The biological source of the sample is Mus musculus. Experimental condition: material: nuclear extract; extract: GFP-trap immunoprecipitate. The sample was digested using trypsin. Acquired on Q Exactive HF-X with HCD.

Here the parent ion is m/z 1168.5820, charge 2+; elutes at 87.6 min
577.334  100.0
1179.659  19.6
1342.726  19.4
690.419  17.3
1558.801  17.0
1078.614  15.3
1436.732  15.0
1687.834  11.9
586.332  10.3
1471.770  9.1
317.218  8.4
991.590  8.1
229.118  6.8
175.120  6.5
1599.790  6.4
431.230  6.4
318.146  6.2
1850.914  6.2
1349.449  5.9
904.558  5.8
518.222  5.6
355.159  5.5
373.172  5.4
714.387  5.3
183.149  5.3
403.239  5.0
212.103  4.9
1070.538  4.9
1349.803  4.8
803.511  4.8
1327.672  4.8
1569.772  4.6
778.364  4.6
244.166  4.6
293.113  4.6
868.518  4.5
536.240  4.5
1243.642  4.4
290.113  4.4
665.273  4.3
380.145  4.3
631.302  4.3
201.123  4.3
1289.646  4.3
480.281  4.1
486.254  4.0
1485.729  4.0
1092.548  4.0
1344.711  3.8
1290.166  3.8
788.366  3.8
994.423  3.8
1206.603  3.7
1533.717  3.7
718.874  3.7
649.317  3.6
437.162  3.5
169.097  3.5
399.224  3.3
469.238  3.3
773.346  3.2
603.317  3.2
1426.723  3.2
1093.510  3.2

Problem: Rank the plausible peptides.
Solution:
1. LDIGSYESEYTSSTLLPYGIK: 0.99

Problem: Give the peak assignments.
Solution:
ion	m/z
y3	317.22
y4	480.28
y5	577.33
y6	690.42
y7	803.51
y8	904.56
y9	991.59
y10	1078.61
y11	1179.66
y12	1342.73
y13	1471.77
y14	1558.80
y15	1687.83
y16	1850.91
b2	229.12
b4	399.22
b5	486.25
b6	649.32
b7	778.36
b9	994.42
b6-H2O	631.30
a2	201.12
YE internal	293.11
PYG internal	318.15
DIGS internal	373.17
SYE internal	380.15
LPYG internal	431.23

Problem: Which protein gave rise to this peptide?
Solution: Eomesodermin homolog (Eomes, O54839), residues 552 to 572.

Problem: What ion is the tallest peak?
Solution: The annotation at m/z 577.334 is y5, which stands for the last 5 residues (PYGIK), charge 1+.